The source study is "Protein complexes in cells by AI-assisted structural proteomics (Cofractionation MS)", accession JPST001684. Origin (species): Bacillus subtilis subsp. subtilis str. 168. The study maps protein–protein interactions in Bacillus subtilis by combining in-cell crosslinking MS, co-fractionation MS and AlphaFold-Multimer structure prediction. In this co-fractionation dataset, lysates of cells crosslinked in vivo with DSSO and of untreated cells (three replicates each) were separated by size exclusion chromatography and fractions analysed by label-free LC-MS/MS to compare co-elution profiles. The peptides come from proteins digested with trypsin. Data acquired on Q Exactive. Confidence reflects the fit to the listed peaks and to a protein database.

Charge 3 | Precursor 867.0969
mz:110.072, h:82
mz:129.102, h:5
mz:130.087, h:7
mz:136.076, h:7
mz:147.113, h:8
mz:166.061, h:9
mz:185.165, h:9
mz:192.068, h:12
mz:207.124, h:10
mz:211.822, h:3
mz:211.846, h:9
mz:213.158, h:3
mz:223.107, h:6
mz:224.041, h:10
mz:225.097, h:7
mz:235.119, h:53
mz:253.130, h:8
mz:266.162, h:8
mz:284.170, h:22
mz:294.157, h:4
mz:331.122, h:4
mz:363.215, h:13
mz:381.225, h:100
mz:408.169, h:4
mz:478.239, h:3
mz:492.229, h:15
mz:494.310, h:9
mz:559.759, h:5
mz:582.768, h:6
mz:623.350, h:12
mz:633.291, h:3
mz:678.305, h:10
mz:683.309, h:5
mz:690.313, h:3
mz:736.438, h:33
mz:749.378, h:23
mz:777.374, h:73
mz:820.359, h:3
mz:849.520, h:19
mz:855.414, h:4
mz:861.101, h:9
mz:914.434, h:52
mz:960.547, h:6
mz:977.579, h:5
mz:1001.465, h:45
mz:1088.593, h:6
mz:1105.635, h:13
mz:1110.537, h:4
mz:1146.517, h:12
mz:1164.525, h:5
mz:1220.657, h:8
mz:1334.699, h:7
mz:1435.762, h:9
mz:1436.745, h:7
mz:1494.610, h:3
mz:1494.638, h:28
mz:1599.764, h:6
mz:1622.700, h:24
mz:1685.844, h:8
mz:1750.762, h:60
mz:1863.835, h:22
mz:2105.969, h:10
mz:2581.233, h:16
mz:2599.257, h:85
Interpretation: no reliable match
Observed mass: 2598.269 Da